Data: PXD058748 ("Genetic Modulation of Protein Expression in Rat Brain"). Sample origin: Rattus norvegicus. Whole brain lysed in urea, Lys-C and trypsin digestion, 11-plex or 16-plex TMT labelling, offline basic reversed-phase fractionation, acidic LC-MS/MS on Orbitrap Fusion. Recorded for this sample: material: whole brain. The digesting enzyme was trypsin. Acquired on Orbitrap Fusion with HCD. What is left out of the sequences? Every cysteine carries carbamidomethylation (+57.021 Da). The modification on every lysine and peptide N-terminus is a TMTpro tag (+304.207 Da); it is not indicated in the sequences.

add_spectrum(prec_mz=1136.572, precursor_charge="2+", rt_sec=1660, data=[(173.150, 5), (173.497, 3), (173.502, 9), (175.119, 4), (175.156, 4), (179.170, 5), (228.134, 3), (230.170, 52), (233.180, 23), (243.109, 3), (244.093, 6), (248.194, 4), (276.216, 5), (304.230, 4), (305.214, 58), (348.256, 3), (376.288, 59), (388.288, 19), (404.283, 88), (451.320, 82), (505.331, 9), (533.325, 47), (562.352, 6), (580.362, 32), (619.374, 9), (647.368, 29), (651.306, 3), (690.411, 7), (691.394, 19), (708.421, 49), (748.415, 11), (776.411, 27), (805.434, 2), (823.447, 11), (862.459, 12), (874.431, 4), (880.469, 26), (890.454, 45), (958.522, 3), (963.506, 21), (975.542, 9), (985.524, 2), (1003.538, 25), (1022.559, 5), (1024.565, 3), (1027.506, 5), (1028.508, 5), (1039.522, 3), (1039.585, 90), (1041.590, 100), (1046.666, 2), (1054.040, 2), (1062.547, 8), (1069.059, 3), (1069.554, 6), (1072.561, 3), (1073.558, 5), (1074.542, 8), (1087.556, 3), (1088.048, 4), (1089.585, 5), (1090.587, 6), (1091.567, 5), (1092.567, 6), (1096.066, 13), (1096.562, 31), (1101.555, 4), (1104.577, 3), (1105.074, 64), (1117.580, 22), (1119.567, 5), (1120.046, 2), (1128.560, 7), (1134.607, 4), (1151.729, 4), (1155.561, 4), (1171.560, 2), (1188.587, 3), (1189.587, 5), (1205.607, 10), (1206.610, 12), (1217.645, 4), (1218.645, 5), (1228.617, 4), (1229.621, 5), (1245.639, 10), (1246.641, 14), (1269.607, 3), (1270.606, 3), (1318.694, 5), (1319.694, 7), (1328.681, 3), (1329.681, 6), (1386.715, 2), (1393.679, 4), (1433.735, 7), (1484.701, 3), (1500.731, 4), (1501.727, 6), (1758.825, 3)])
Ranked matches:
  VENENLNQM(+15.99)GDQEK	99%
Modifications: oxidation on M9 | Backbone bonds with an ion: 13 of 13 | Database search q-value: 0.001 | From protein: Metabotropic glycine receptor (Gpr158, D4A6L0) | Protein positions: 1125-1138 | Protein's organism: Rattus norvegicus | Measured neutral mass: 2271.129 Da
Marked peaks: internal NL 228.134, internal NQ 243.109, internal EN 244.093, whole tag 305.214, a1 376.288, b1 404.283, y1 451.320, a2 505.331, b2 533.325, y2-H2O 562.352, y2 580.362, a3 619.374, b3 647.368, y3-H2O 690.411, y3-NH3 691.394, y3 708.421, a4 748.415, b4 776.411, y4-H2O 805.434, y4 823.447, y5-H2O 862.459, y5 880.469, b5 890.454, y6-CH4SO 963.506, a6 975.542, b6-H2O 985.524, b6 1003.538, y6 1027.506, y6 iso1 1028.508, a7 1089.585, a7 iso1 1090.587, y7-CH4SO 1091.567, y7-CH4SO iso1 1092.567, parent-CH4SO++ 1104.577, b7 1117.580, y7 1155.561, y8-CH4SO 1205.607, y8-CH4SO iso1 1206.610, a8 1217.645, a8 iso1 1218.645, b8-NH3 1228.617, b8-NH3 iso1 1229.621, b8 1245.639, b8 iso1 1246.641, y8 1269.607, y8 iso1 1270.606, y9-CH4SO 1318.694, y9-CH4SO iso1 1319.694, b9-CH4SO 1328.681, b11-CH4SO 1500.731, b11-CH4SO iso1 1501.727